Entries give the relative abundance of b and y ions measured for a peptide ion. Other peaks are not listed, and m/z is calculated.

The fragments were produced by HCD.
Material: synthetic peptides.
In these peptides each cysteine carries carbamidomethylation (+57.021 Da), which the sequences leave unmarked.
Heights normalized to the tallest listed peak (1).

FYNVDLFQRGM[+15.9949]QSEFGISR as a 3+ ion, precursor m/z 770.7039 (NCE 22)
893.93, 1.00 "y15^2"
1000.49, 0.85 "y17^2"
425.18, 0.59 "b3"
779.88, 0.57 "y13^2"
311.14, 0.54 "b2"
943.46, 0.31 "y16^2"
836.42, 0.29 "y14^2"
706.34, 0.26 "y12^2"
524.25, 0.24 "b4"
642.31, 0.18 "y11^2"
639.28, 0.11 "b5"
579.32, 0.09 "y5"
752.36, 0.09 "b6"
1082.02, 0.07 "y18^2"
795.40, 0.07 "y7"
432.26, 0.06 "y4"
708.37, 0.05 "y6"
694.33, 0.04 "b11^2"
758.36, 0.04 "b12^2"
923.46, 0.04 "y8"
592.30, 0.04 "b9^2"
262.15, 0.04 "y2"
899.43, 0.03 "b7"
866.39, 0.03 "b14^2"
1127.52, 0.02 "y10"
801.87, 0.02 "b13^2"
535.75, 0.02 "y9^2"
564.26, 0.01 "y10^2"
462.23, 0.01 "y8^2"
1027.49, 0.01 "b8"
175.12, 0.01 "y1"
375.24, 0.01 "y3"
620.81, 0.01 "b10^2"
939.93, 0.01 "b15^2"
1183.59, 0.01 "b9"
1240.61, 0.01 "b10"
290.17, 0.01 "y5^2"

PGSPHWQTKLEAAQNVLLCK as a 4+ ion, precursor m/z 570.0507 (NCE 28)
533.31, 1.00 "y4"
746.42, 0.56 "y6"
307.14, 0.47 "y2"
823.41, 0.43 "b15^2"
420.23, 0.35 "y3"
549.27, 0.35 "b15^3"
702.36, 0.26 "b13^2"
632.38, 0.26 "y5"
468.57, 0.26 "b13^3"
147.11, 0.25 "y1"
511.26, 0.21 "b14^3"
476.23, 0.21 "b5"
766.39, 0.20 "b14^2"
727.38, 0.18 "y19^3"
444.89, 0.14 "b12^3"
666.84, 0.12 "b12^2"
874.48, 0.08 "y7"
929.48, 0.07 "b17^2"
421.22, 0.07 "b11^3"
945.52, 0.07 "y8"
573.30, 0.06 "y10^2"
238.62, 0.06 "b5^2"
872.94, 0.06 "b16^2"
566.80, 0.05 "b10^2"
155.08, 0.05 "b2"
242.11, 0.05 "b3"

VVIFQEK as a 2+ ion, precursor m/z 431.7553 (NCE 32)
664.37, 1.00 "y5"
551.28, 0.56 "y4"
199.14, 0.40 "b2"
763.43, 0.21 "y6"
404.21, 0.18 "y3"
147.11, 0.04 "y1"
332.69, 0.02 "y5^2"
312.23, 0.02 "b3"

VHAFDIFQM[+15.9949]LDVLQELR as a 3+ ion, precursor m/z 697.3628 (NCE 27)
872.48, 1.00 "y7"
658.39, 0.82 "y5"
683.35, 0.55 "b6"
757.46, 0.50 "y6"
985.57, 0.47 "y8"
553.26, 0.46 "b9^2"
545.30, 0.45 "y4"
830.42, 0.44 "b7"
958.48, 0.27 "b8"
958.48, 0.27 "b16^2"
479.74, 0.24 "b8^2"
667.32, 0.23 "b11^2"
1132.60, 0.22 "y9"
288.20, 0.15 "y2"

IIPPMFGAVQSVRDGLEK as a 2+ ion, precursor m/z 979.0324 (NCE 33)
865.95, 1.00 "y16^2"
817.42, 0.14 "y15^2"
1258.68, 0.07 "y12"
1130.62, 0.05 "y10"
1633.84, 0.05 "y15"
1405.74, 0.04 "y13"
227.18, 0.04 "b2"
1031.55, 0.04 "y9"
768.90, 0.04 "y14^2"
1730.89, 0.03 "y16"
903.49, 0.03 "y8"
1536.78, 0.03 "y14"
446.26, 0.03 "y4"
1201.65, 0.02 "y11"
147.11, 0.02 "y1"
703.38, 0.02 "y13^2"
717.39, 0.02 "y6"
276.16, 0.01 "y2"
816.46, 0.01 "y7"
922.49, 0.01 "y17^2"
561.29, 0.01 "y5"